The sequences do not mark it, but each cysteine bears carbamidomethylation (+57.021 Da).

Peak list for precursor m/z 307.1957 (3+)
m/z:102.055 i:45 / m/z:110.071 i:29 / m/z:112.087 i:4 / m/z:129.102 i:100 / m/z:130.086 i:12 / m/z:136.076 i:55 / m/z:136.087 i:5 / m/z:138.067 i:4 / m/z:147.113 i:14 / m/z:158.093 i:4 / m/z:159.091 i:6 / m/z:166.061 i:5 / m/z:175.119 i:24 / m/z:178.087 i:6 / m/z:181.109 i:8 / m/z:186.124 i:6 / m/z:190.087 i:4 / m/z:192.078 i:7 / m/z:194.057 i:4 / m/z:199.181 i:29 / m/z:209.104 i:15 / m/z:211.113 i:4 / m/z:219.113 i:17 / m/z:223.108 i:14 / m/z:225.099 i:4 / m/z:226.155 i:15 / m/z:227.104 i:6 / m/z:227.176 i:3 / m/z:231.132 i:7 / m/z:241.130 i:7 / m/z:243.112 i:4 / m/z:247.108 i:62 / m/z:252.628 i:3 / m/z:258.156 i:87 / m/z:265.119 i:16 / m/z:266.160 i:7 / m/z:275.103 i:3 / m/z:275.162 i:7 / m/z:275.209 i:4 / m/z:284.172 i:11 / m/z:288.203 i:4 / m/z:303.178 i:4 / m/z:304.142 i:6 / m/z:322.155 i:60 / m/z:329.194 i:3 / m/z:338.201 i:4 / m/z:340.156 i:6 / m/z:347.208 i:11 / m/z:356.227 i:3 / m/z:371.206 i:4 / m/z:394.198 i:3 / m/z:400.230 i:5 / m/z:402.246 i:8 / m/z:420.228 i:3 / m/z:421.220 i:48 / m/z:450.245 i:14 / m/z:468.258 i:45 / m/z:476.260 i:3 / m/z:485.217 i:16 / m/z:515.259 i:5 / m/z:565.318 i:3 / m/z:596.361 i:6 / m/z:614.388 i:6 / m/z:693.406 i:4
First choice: ILPKPSHK - very high
Mods: none
Precursor error: +0.2 ppm
Matched intensity: 31%
Bonds covered: 5 of 7
Stretches of unproven order: P3-K4
Fragment assignments:
m/z:102.055 i:45 assignment:? / m/z:110.071 i:29 assignment:imm. H / m/z:112.087 i:4 assignment:? / m/z:129.102 i:100 assignment:y1-H2O / m/z:130.086 i:12 assignment:y1-NH3 / m/z:136.076 i:55 assignment:? / m/z:136.087 i:5 assignment:? / m/z:138.067 i:4 assignment:? / m/z:147.113 i:14 assignment:y1 / m/z:158.093 i:4 assignment:? / m/z:159.091 i:6 assignment:? / m/z:166.061 i:5 assignment:? / m/z:175.119 i:24 assignment:? / m/z:178.087 i:6 assignment:? / m/z:181.109 i:8 assignment:? / m/z:186.124 i:6 assignment:? / m/z:190.087 i:4 assignment:? / m/z:192.078 i:7 assignment:? / m/z:194.057 i:4 assignment:? / m/z:199.181 i:29 assignment:a2 / m/z:209.104 i:15 assignment:? / m/z:211.113 i:4 assignment:? / m/z:219.113 i:17 assignment:? / m/z:223.108 i:14 assignment:? / m/z:225.099 i:4 assignment:? / m/z:226.155 i:15 assignment:? / m/z:227.104 i:6 assignment:? / m/z:227.176 i:3 assignment:b2 / m/z:231.132 i:7 assignment:? / m/z:241.130 i:7 assignment:? / m/z:243.112 i:4 assignment:? / m/z:247.108 i:62 assignment:? / m/z:252.628 i:3 assignment:? / m/z:258.156 i:87 assignment:? / m/z:265.119 i:16 assignment:? / m/z:266.160 i:7 assignment:y2-H2O / m/z:275.103 i:3 assignment:? / m/z:275.162 i:7 assignment:? / m/z:275.209 i:4 assignment:? / m/z:284.172 i:11 assignment:y2 / m/z:288.203 i:4 assignment:? / m/z:303.178 i:4 assignment:? / m/z:304.142 i:6 assignment:? / m/z:322.155 i:60 assignment:? / m/z:329.194 i:3 assignment:? / m/z:338.201 i:4 assignment:y6-H2O^2 / m/z:340.156 i:6 assignment:? / m/z:347.208 i:11 assignment:y6^2 / m/z:356.227 i:3 assignment:? / m/z:371.206 i:4 assignment:y3 / m/z:394.198 i:3 assignment:? / m/z:400.230 i:5 assignment:? / m/z:402.246 i:8 assignment:? / m/z:420.228 i:3 assignment:? / m/z:421.220 i:48 assignment:? / m/z:450.245 i:14 assignment:y4-H2O / m/z:468.258 i:45 assignment:y4 / m/z:476.260 i:3 assignment:? / m/z:485.217 i:16 assignment:? / m/z:515.259 i:5 assignment:? / m/z:565.318 i:3 assignment:? / m/z:596.361 i:6 assignment:? / m/z:614.388 i:6 assignment:? / m/z:693.406 i:4 assignment:y6

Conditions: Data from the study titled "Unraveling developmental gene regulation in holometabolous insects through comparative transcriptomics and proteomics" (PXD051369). Organism: Bombyx mori. Sample conditions: material: whole animal; time: egg, freshly laid (white); stage: egg. Cleaved with trypsin. MS2 spectra: HCD, acquired on Orbitrap Exploris 480.